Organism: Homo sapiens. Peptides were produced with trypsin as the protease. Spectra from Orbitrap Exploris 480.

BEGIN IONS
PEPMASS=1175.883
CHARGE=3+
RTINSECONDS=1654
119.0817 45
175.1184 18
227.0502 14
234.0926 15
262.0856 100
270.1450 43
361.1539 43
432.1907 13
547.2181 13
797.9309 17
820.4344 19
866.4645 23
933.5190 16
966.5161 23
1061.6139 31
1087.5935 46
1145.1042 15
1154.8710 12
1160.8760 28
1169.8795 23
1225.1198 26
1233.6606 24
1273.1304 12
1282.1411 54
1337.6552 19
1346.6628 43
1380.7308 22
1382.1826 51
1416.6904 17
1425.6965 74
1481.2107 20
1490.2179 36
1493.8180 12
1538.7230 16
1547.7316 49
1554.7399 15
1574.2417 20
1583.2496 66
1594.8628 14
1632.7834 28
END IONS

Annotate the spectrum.
175.1184 is y1+, 820.4344 is y7+, 933.5190 is y8+, 1061.6139 is y9+, 1233.6606 is y11+, 1380.7308 is y12+, 1493.8180 is y13+, 1594.8628 is y14+, 797.9309 is y14++, 866.4645 is y15++, 966.5161 is y17++, 1087.5935 is y18++, 1145.1042 is y19++, 1225.1198 is y20++, 1282.1411 is y21++, 1346.6628 is y22++, 1382.1826 is y23++, 1425.6965 is y24++, 1490.2179 is y25++, 1547.7316 is y26++, 1583.2496 is y27++, 1632.7834 is y28++, 262.0856 is b2+, 361.1539 is b3+, 432.1907 is b4+, 547.2181 is b5+, 1273.1304 is y21-H2O++, 1337.6552 is y22-H2O++, 1416.6904 is y24-H2O++, 1481.2107 is y25-H2O++, 1538.7230 is y26-H2O++, 1574.2417 is y27-H2O++, 234.0926 is a2+, 1169.8795 is precursor-H2O+++

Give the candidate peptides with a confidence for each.
TC(+57.02)VADESAENC(+57.02)DK(+114.03)SLHTLFGDKLC(+57.02)TVATLR
Reliability: good

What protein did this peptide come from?
Albumin (ALB, P02768), residues 76 to 105.

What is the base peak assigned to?
The ion observed at m/z 262.0856 is b2+. It represents the first 2 residues (TC), charge 1+.